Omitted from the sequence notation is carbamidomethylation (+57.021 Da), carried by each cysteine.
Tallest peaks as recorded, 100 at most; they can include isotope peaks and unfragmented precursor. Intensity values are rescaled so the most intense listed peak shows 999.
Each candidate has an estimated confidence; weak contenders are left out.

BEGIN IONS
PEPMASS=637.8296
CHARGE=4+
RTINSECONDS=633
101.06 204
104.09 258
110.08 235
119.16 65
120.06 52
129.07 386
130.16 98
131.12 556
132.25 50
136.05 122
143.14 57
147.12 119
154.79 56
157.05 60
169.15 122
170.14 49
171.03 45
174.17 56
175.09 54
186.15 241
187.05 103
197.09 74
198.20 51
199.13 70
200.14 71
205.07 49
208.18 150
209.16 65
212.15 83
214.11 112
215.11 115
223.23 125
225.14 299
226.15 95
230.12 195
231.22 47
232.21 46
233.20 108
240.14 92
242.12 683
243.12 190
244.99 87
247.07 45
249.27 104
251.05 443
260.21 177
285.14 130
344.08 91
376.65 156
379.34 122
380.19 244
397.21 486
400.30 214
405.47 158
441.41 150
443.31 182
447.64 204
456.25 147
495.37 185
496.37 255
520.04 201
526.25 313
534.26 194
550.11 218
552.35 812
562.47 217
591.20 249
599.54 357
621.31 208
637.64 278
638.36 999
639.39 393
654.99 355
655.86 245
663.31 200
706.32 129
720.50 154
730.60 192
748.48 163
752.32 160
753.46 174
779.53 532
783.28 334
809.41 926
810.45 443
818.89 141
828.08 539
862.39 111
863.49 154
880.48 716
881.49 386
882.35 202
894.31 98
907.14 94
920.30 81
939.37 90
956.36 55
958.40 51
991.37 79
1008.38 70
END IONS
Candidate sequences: {"LQGEM[Oxidation]AHIQVGQMTQAGLLEHLK": "highly likely, 95%"}
Molecular formula: C109H182N32O34S2 | Theoretical neutral mass: 2547.2938 Da | Error: -1.8 ppm | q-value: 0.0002
Peak assignments: 809.41 y7; 880.48 y8; 242.12 b2; 397.21 y3; 810.45 y7 isotope; 129.07 y1-H2O; 881.49 y8 isotope; 654.99 b12^2; 783.28 b7; 526.25 y4; 104.09 imm(M); 380.19 y3-NH3; 110.08 imm(H); 562.47 b10^2; 621.31 y5-H2O or y11^2; 260.21 y2; 752.32 y6; 376.65 y6^2; 863.49 y8-NH3; 720.50 b13^2; 147.12 y1; 214.11 a2; 199.13 y3^2

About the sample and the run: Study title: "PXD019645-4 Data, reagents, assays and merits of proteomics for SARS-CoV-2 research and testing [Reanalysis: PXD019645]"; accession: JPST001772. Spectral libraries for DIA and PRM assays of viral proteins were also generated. The protein sample was treated with trypsin for digestion. Data were collected on Orbitrap Fusion Lumos. Fragments were measured at unit resolution, so match them within 0.5 m/z.